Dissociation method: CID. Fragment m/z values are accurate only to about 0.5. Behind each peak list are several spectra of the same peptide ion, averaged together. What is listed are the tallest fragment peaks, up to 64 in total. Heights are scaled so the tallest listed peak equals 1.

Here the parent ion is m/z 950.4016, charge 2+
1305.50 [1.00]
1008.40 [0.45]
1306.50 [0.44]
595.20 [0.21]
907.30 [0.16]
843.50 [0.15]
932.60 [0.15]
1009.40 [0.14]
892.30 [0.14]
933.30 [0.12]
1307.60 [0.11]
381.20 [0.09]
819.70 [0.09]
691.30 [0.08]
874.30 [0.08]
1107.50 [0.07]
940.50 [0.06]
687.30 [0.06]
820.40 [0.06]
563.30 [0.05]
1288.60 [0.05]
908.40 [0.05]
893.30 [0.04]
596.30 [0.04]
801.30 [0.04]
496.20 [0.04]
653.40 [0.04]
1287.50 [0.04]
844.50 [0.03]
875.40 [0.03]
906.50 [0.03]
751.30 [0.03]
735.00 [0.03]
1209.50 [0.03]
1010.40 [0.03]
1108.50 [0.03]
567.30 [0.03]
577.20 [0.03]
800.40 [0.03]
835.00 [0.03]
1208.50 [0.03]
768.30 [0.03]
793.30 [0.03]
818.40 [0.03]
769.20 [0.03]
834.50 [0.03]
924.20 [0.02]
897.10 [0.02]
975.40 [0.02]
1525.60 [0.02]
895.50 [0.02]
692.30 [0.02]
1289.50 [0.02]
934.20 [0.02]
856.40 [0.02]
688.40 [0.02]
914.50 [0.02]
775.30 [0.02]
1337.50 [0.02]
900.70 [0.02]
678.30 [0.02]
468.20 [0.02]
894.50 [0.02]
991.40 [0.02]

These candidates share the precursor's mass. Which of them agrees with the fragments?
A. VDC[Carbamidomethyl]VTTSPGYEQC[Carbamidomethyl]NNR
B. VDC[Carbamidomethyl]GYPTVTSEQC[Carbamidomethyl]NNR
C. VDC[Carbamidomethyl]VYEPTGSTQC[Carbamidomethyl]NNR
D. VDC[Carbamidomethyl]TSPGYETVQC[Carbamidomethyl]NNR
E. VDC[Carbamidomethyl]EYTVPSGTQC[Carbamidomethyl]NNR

B, that is, VDC[Carbamidomethyl]GYPTVTSEQC[Carbamidomethyl]NNR.

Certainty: 0.99
Fragment assignments:
y4 563.30
a5 567.30
b5-H2O 577.20
b5 595.20
b5 M+1 596.30
y11++ 653.40
y5 691.30
y12++ 735.00
b7-H2O 775.30
b7 793.30
y6 820.40
y14++ 843.50
b8-H2O 874.30
b8-H2O M+1 875.40
b8 892.30
b8 M+1 893.30
y7 907.30
y7 M+1 908.40
b9-H2O 975.40
y8-NH3 991.40
y8 1008.40
y8 M+1 1009.40
y9 1107.50
y9 M+1 1108.50
y10 1208.50
b11 1209.50
y11-H2O 1287.50
y11-NH3 1288.60
y11-NH3 M+1 1289.50
y11 1305.50
y11 M+1 1306.50
b12 1337.50
y13 1525.60